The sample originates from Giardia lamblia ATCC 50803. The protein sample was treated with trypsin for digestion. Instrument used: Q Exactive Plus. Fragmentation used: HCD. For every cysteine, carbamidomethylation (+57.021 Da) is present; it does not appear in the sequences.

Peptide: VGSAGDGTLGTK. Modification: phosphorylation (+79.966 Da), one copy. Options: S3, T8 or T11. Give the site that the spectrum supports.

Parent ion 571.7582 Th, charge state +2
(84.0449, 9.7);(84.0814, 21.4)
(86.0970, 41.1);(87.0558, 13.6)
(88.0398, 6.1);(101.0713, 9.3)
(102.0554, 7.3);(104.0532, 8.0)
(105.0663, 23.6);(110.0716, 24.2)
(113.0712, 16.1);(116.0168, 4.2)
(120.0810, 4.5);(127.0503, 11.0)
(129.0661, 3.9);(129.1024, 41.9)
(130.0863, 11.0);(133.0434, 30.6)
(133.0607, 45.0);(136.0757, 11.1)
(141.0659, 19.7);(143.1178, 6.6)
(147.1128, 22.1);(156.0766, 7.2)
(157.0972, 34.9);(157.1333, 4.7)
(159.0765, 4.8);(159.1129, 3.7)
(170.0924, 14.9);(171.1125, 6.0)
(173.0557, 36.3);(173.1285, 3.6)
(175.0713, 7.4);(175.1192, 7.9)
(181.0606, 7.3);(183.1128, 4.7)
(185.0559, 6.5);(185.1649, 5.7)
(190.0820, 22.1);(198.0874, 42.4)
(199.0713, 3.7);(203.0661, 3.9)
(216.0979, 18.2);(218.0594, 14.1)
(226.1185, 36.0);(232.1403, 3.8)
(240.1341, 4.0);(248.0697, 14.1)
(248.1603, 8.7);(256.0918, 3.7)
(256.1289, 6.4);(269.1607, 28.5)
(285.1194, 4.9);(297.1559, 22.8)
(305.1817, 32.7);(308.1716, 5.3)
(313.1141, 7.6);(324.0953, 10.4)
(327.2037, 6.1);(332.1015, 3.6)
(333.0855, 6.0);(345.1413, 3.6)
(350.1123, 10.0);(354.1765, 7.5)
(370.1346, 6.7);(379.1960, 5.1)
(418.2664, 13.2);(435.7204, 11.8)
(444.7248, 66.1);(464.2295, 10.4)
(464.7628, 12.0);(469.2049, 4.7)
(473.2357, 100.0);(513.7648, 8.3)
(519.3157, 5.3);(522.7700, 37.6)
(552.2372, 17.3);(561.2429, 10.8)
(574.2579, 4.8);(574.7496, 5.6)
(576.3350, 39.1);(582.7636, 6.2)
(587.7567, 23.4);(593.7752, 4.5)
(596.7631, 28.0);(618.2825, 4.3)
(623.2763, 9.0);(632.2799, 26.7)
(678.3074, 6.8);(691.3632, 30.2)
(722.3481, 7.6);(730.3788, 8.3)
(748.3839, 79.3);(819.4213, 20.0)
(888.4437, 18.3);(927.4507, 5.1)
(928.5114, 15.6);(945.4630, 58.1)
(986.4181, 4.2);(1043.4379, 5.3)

y6 at 576.3350, y7 at 691.3632 and y8 at 748.3839: consistent with S3, not with T8. Supporting ion data: y3 at 305.1817, y6 at 576.3350 and y8 at 748.3839. Fit: S3, not T11. The modification resides on S3; written in full, VGS(+79.97)AGDGTLGTK.

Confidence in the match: confident, 99%
Identified fragments:
147.1128	y1
248.1603	y2
305.1817	y3
418.2664	y4
519.3157	y5
576.3350	y6
691.3632	y7
748.3839	y8
819.4213	y9
986.4181	y10
1043.4379	y11
157.0972	b2
324.0953	b3
130.0863	y1-NH3
730.3788	y8-H2O
888.4437	y10-H3PO4
444.7248	y10-H3PO4++
945.4630	y11-H3PO4
473.2357	y11-H3PO4++
226.1185	b3-H3PO4
297.1559	b4-H3PO4
354.1765	b5-H3PO4
469.2049	b6-H3PO4
129.1024	a2
522.7700	prec-H3PO4++
101.0713	int. AG-CO
129.0661	int. AG
141.0659	int. GT-H2O
143.1178	int. LG-CO
159.0765	int. GT
171.1125	int. LG
173.0557	int. GD
84.0814	K-NH3 immonium
86.0970	L/I immonium
88.0398	D immonium